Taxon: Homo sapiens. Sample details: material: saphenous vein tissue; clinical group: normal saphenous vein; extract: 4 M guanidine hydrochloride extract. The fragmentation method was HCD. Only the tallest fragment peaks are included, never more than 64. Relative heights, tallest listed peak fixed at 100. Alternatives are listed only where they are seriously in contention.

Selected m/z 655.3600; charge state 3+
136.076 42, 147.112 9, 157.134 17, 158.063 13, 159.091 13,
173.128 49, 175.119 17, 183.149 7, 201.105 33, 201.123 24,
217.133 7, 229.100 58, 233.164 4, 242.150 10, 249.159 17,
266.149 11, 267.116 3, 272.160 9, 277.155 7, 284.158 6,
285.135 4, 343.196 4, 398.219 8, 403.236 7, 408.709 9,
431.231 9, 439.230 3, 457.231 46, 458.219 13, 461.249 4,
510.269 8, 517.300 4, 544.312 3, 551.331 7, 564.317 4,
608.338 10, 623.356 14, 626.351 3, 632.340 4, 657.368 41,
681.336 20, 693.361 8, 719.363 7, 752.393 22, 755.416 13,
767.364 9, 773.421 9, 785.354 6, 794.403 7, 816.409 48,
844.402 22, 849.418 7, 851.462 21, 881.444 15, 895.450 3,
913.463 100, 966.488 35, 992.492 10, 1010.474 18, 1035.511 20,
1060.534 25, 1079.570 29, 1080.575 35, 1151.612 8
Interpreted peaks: y1 +R (175.12), y3 +TY (439.23), y4 +A (510.27), y5 +I (623.36), y6 +E (752.39), y7 +V (851.46), y8 +D (966.49), y9 +L (1079.57), a2 (201.12), internal-LDVE (457.23), imm Y (136.08), y9 M+1 (1080.58)
Interpretation: DLLNVKMALDVEIATYR (confidence 0.90)
Calculated monoisotopic mass: 1963.0448 Da | Taxon: Homo sapiens | Residues whose order the peaks leave open: D1-A8, T15-Y16